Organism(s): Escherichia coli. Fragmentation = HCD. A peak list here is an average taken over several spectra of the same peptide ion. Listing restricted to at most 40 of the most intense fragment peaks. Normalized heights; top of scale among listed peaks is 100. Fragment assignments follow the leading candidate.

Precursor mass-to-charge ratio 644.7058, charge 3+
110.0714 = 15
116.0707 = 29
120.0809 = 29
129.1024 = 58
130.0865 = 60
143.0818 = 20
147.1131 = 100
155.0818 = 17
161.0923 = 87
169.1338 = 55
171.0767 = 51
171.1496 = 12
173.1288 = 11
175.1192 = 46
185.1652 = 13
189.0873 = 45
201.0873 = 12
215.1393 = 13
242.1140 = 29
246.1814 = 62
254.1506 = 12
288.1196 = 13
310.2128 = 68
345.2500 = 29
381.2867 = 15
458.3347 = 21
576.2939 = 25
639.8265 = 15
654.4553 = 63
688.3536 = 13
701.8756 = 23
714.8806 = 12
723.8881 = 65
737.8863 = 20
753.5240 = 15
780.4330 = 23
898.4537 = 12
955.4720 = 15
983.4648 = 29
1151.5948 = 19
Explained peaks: {"y(1) +K": 147.1131, "y(2) +V": 246.1814, "y(3) +V": 345.2500, "y(3)++": 173.1288, "y(4) +I": 458.3347, "y(6) +PV": 654.4553, "y(7) +V": 753.5240, "b(2) +TS": 189.0873, "b(10)": 983.4648, "y(1)-H2O": 129.1024, "y(1)-NH3": 130.0865, "b(2)-H2O": 171.0767, "b(3)-H2O": 242.1140, "a(2)": 161.0923, "a(10)": 955.4720, "internal-GP": 155.0818, "internal-LT": 215.1393, "internal-GPV": 254.1506, "internal-PVI": 310.2128}
Possible peptides:
* TSAESILTTGPVVPVIVVK with a sodium ion in place of a proton (+21.982 Da) (unlocalised) (0.90)
Protein match: KHG/KDPG aldolase (eda, P0A955)
Location: 6-24
Protein's organism: Escherichia coli